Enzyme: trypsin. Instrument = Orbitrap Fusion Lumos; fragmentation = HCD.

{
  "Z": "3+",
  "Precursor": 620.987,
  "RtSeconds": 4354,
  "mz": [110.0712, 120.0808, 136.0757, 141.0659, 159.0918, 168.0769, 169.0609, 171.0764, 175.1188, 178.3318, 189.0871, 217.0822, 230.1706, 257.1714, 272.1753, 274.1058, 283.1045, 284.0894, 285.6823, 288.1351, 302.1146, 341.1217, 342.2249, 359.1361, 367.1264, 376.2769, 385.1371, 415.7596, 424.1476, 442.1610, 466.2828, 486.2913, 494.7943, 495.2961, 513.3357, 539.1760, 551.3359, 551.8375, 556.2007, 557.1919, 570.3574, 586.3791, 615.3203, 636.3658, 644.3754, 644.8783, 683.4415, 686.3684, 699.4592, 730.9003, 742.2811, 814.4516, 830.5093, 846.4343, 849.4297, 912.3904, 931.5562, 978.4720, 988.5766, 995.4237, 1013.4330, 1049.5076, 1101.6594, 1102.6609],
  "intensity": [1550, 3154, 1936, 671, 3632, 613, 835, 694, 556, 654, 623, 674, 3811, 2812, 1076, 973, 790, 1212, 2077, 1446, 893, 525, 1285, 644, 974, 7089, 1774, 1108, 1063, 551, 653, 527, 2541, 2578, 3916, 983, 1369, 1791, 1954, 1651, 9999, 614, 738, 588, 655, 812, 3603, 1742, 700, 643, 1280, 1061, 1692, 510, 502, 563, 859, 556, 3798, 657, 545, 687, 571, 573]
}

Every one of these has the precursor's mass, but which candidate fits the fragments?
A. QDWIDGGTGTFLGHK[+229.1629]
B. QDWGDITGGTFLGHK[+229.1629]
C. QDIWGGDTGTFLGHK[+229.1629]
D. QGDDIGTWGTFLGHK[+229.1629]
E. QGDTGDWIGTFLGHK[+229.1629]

Option E.

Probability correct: 0.99
Annotated peaks: 110.0712 -> Imm-H, 120.0808 -> Imm-F, 159.0918 -> Imm-W, 168.0769 -> b2-18, 169.0609 -> b2-17, 189.0871 -> DT-28 internal, 217.0822 -> DT internal, 230.1706 -> tag ion, 257.1714 -> y2^2, 274.1058 -> GDT internal, 283.1045 -> b3-18, 284.0894 -> b3-17, 285.6823 -> y3^2, 302.1146 -> DW internal, 342.2249 -> y4^2, 359.1361 -> GDW internal, 376.2769 -> y1, 385.1371 -> b4-17, 415.7596 -> y5^2, 442.1610 -> b5-17, 466.2828 -> y6^2, 494.7943 -> y7^2, 495.2961 -> y7^2+i, 513.3357 -> y2, 551.3359 -> y8^2, 551.8375 -> y8^2+i, 556.2007 -> b6-18, 570.3574 -> y3, 644.3754 -> y9^2, 644.8783 -> y9^2+i, 683.4415 -> y4, 742.2811 -> b7-18, 830.5093 -> y5, 912.3904 -> b9-18, 931.5562 -> y6, 988.5766 -> y7, 1013.4330 -> b10-18, 1101.6594 -> y8, 1102.6609 -> y8+i